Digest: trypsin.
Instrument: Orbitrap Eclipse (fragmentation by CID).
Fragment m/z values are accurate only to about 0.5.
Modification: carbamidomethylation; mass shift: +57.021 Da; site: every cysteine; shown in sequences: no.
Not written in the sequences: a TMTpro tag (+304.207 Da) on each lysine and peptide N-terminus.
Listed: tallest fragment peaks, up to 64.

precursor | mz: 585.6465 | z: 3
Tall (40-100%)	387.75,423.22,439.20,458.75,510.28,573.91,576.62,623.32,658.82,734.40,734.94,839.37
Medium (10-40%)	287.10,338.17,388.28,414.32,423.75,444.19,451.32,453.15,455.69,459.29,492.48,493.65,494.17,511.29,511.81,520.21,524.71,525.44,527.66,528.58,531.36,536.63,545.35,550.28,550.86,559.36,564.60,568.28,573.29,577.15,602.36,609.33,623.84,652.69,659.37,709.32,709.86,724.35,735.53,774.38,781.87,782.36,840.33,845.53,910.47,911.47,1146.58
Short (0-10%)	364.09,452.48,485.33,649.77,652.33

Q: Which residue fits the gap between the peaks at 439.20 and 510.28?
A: The peaks are 71.08 apart, matching alanine (A) with residue mass 71.04.

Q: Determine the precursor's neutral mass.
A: The value is 1753.918 Da, the product of (m/z − 1.00728) and 3.

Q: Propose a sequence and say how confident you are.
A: LLADGAADDVATYR
Confidence: confident

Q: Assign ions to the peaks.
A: 338.17 (y2); 439.20 (y3); 510.28 (y4); 609.33 (y5); 724.35 (y6); 839.37 (y7); 910.47 (y8); 455.69 (y8 2+); 520.21 (y10 2+); 577.15 (y11 2+); 531.36 (b2); 602.36 (b3); 774.38 (b5); 845.53 (b6); 458.75 (b7 2+); 1146.58 (b9); 573.91 (b9 2+); 623.32 (b10 2+); 658.82 (b11 2+); 709.32 (b12 2+); 781.87 (b13-H2O 2+); 511.29 (y4 isotope); 840.33 (y7 isotope); 911.47 (y8 isotope)